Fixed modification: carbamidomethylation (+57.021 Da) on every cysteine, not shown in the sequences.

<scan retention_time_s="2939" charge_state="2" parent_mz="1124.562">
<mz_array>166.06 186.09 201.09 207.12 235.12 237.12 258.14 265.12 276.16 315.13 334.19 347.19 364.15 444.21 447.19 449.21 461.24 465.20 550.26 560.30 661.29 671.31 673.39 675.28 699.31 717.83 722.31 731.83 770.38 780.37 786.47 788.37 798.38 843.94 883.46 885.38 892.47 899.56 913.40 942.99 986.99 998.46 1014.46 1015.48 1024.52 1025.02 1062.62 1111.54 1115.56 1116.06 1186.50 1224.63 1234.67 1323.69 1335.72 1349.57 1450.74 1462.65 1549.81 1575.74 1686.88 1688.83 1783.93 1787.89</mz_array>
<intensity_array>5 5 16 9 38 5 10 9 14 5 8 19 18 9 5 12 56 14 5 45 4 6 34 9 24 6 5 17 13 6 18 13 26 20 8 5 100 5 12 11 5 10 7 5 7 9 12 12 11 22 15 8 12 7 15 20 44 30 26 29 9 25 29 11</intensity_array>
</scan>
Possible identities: {"AEYTPHVDTGDYIIIVNAEK": "99%"}
Mods: none
Explained intensity: 93%
Cleavages seen: 16 of 19
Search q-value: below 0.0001
Neutral mass: 2247.109 Da
Fragment assignments: 186.09 int. NA, 201.09 b2, 207.12 int. PH-CO, 235.12 int. PH, 237.12 int. YT-CO, 258.14 y2-H2O, 265.12 int. YT, 276.16 y2, 315.13 int. NAE, 334.19 int. PHV, 347.19 y3, 364.15 b3, 444.21 y4-NH3, 447.19 b4-H2O, 449.21 int. PHVD, 461.24 y4, 465.20 b4, 550.26 int. PHVDT, 560.30 y5, 671.31 a6, 673.39 y6, 675.28 b12^2+, 699.31 b6, 731.83 b13^2+, 770.38 a7, 780.37 b7-H2O, 786.47 y7, 788.37 b14^2+, 798.38 b7, 843.94 y15^2+, 883.46 y16-H2O^2+, 892.47 y16^2+, 899.56 y8, 913.40 b8, 942.99 y17^2+, 986.99 b18^2+, 1014.46 b9, 1024.52 y18^2+, 1025.02 y18^2+ iso1, 1062.62 y9, 1115.56 precursor-H2O^2+, 1116.06 precursor-NH3^2+, 1186.50 b11, 1234.67 y11, 1335.72 y12, 1349.57 b12, 1450.74 y13, 1462.65 b13, 1549.81 y14, 1575.74 b14, 1686.88 y15, 1688.83 b15, 1783.93 y16, 1787.89 b16

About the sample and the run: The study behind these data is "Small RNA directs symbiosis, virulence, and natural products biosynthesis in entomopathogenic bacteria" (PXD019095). Source species: Photorhabdus laumondii. Digestion was done with trypsin. Tandem mass spectra were obtained on Q Exactive.